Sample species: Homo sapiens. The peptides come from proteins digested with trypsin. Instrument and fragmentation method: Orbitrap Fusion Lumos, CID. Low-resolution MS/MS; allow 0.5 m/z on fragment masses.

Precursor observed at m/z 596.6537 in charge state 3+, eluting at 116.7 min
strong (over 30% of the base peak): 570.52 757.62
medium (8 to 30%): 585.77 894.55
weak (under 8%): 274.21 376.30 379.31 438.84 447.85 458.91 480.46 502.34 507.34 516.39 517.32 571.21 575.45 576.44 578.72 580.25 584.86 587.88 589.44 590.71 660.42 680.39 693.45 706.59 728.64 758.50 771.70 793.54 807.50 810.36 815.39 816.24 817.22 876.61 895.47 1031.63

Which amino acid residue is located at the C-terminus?
Arginine [R].

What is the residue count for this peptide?
A total of 13 residues.

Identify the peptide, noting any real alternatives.
(tmt)-MGVYITHPAWEVR - 99%

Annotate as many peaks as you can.
274.21 -> y2+ | 379.31 -> y6++ | 507.34 -> b7-H2O++ | 516.39 -> b7++ | 589.44 -> y4+ | 660.42 -> y5+ | 680.39 -> b4+ | 757.62 -> y6+ or b11++ | 793.54 -> b5+ | 894.55 -> y7+ or b6+ | 1031.63 -> b7+

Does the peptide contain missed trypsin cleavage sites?
No missed sites.